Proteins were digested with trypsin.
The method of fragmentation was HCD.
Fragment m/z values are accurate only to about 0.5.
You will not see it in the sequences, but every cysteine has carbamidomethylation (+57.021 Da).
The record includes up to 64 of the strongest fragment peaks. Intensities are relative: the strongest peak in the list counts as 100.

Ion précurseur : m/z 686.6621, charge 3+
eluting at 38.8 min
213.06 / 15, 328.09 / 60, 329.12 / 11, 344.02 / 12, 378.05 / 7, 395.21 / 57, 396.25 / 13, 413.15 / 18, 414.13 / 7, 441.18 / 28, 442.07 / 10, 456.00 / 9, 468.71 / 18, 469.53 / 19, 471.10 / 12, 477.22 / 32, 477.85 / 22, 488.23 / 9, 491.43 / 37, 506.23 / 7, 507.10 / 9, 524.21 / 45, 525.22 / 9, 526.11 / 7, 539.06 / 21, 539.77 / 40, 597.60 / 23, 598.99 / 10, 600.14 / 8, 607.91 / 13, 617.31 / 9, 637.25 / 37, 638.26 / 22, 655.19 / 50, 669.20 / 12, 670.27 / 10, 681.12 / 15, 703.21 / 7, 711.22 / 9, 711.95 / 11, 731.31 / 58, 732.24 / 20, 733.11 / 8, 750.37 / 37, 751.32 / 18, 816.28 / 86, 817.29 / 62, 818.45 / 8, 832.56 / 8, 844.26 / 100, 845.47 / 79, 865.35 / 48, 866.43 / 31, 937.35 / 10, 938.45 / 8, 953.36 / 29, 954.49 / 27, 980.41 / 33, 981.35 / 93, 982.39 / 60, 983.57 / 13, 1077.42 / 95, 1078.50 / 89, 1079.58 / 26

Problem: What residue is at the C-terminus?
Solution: It is arginine (R).

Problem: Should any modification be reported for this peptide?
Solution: Yes, this peptide carries cyclisation to pyroglutamate on the N-terminus.

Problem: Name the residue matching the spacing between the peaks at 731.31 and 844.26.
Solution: The difference is 112.95, which corresponds to leucine or isoleucine (L/I), residue mass 113.08.

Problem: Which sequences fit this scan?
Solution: [Gln->pyro-Glu]-QGYRENLHPDDLIEGYR
Conf.: 99%

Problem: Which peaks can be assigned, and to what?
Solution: b7 844.26 | y9 1077.42 | b8 981.35 | b8+++ 328.09 | b8 isotope 982.39 | b6 731.31 | y3 395.21 | b11++ 655.19 | y7 865.35 | y4 524.21 | b8++ 491.43 | y5 637.25 | y6 750.37 | y8 980.41 | y7 isotope 866.43 | b10++ 597.60 | b6 isotope 732.24 | y6 isotope 751.32 | y10++ 607.91 | y3 isotope 396.25 | b4-NH3 471.10 | b5 617.31 | b4 488.23 | y4 isotope 525.22 | b12++ 711.22 | b14++ 832.56 | y4-H2O 506.23 | a6 703.21 | y3-NH3 378.05